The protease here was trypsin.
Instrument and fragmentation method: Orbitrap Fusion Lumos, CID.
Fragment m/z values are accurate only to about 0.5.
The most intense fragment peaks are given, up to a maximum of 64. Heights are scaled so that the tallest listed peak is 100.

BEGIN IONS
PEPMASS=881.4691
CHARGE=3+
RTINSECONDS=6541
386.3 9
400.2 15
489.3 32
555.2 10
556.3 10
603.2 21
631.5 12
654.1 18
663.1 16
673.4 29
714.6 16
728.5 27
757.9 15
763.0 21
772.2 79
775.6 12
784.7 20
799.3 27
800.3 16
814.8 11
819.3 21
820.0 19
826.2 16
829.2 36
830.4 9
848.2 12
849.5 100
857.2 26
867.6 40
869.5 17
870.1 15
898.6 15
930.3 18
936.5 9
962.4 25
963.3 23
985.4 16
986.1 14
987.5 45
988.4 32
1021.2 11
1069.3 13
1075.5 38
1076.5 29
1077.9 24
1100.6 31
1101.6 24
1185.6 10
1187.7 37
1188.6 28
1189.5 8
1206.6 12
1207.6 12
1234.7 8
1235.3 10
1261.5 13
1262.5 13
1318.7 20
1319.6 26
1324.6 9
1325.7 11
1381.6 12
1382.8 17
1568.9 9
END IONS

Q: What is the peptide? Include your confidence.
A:
* [+229.1629]-SGDNPVYIWGHSLGTGVATNLVR | 0.99

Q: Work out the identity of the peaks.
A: 489.3 = b3, 603.2 = b4, 663.1 = y13++, 673.4 = y6, 728.5 = b11++, 763.0 = b12-H2O++, 772.2 = b12++, 799.3 = b6, 800.3 = b6 iso1, 819.3 = b13-H2O++, 898.6 = b15-H2O++, 930.3 = y9, 936.5 = b16++, 962.4 = b7, 985.4 = b17++, 987.5 = y10, 988.4 = y10 iso1, 1021.2 = b18++, 1075.5 = b8, 1076.5 = b8 iso1, 1100.6 = y11, 1101.6 = y11 iso1, 1185.6 = b21++, 1187.7 = y12, 1188.6 = y12 iso1, 1234.7 = b22++, 1261.5 = b9, 1262.5 = b9 iso1, 1318.7 = b10, 1324.6 = y13, 1381.6 = y14

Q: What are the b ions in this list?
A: b3, b4, b6, b7, b8, b9, b10, b11, b12, b16, b17, b18, b21 and b22.